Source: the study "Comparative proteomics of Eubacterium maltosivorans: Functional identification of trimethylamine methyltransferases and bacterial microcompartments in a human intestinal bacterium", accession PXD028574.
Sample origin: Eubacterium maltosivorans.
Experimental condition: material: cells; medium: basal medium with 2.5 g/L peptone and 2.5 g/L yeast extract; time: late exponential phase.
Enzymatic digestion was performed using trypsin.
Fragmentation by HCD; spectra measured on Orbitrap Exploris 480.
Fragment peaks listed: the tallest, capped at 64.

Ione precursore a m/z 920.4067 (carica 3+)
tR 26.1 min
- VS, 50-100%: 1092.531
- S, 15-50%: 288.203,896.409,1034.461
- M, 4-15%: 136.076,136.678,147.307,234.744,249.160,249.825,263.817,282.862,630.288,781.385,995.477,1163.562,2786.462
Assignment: LYDYIHDNPQCM[Oxidation]SAPVDYTNDIR, probability 0.90
Molecular formula: C119H175N31O41S2
Precursor mass error: -0.7 ppm
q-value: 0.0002
From protein: Butyryl-CoA:acetate CoA-transferase (CPZ25_020360, A0A4P9CD14)
Taxon: Eubacterium maltosivorans
Matched peaks: y2 at 288.203, y6 at 781.385, y7 at 896.409, y8 at 995.477, y9 at 1092.531, y10 at 1163.562, b8 at 1034.461, b10 2+ at 630.288, a2 at 249.160, imm Y at 136.076